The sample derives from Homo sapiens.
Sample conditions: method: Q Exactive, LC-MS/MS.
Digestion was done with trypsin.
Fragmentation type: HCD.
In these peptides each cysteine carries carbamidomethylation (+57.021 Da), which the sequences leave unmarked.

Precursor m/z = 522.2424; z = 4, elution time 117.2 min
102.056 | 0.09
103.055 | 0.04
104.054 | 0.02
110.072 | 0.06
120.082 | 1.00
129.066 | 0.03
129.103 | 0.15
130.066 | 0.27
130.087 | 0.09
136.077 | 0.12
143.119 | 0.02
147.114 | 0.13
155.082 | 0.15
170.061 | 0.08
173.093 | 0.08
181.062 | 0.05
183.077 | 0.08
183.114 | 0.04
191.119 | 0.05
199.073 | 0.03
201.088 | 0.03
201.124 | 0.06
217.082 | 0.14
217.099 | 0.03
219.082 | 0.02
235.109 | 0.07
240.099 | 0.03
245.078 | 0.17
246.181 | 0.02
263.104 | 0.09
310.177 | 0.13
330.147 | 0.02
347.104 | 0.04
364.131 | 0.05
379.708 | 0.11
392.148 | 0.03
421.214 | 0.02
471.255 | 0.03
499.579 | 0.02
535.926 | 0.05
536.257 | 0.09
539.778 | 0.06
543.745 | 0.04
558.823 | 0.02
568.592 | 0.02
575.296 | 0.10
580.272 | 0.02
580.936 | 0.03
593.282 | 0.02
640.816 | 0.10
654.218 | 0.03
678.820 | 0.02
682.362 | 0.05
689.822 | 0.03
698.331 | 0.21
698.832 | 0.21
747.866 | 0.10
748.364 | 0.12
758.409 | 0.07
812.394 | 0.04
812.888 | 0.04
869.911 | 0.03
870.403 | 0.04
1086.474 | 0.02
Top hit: EAFDEVDMAHRFAQEYK, probability 0.99
PTMs: none
Precursor mass error: +6.8 ppm
Intensity explained: 67%
Order not shown by the fragments: E1-A2, H10-E15
Fragment ions:
102.056	a1
104.054	imm M
110.072	imm H
120.082	imm F
129.103	y1-H2O
130.087	y1-NH3
136.077	imm Y
147.114	y1
173.093	a2
183.077	b2-H2O
201.088	b2
217.082	internal DE-CO
235.109	internal FD-CO
245.078	internal DE
263.104	internal FD
310.177	y2
330.147	b3-H2O
392.148	internal FDE
421.214	y3-H2O
539.778	y8²⁺
575.296	y9²⁺
580.272	y14³⁺
640.816	y10²⁺
689.822	y11-NH3²⁺
698.331	y11²⁺
698.832	y11²⁺ M+1
747.866	y12²⁺
748.364	y12²⁺ M+1
812.394	y13²⁺
812.888	y13²⁺ M+1